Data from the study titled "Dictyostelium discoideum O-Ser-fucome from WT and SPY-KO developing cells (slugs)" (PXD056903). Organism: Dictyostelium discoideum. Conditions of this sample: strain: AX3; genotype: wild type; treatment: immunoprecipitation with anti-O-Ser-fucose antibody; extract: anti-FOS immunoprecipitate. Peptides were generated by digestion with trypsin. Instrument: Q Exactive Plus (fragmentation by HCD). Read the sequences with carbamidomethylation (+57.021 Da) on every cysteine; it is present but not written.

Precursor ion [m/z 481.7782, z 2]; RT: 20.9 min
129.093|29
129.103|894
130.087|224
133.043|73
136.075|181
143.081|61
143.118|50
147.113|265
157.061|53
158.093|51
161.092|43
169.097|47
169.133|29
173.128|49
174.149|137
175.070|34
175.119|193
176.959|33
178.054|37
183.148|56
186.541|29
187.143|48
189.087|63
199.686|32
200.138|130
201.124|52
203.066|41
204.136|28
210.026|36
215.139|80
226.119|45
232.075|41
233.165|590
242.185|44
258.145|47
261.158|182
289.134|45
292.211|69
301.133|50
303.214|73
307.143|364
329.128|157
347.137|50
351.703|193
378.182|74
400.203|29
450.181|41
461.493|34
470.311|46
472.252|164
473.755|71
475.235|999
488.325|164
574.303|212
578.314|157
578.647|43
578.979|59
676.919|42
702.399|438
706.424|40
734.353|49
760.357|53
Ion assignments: 129.103 (y1-H2O) | 130.087 (y1-NH3) | 133.043 (imm(C(cam))) | 147.113 (y1) | 169.097 (internal PA) | 232.075 (internal AC) | 233.165 (a2) | 242.185 (internal IK) | 261.158 (b2) | 289.134 (y2-H2O) | 307.143 (y2) | 329.128 (internal PAC) | 351.703 (y6++) | 378.182 (y3) | 470.311 (b4-H2O) | 475.235 (y4) | 488.325 (b4) | 574.303 (y5) | 702.399 (y6)
Potential peptides:
* FIKVPACK, 99%
PTMs: only the fixed ones; Calculated mass: 961.5419 Da; Precursor error: -0.1 ppm; Explained intensity: 65%; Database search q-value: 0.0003; From protein: Proteasomal ubiquitin receptor ADRM1 homolog (adrm1-1, Q556N5); Position in protein: 66-73; Organism: Dictyostelium discoideum; Neutral mass: 961.542 Da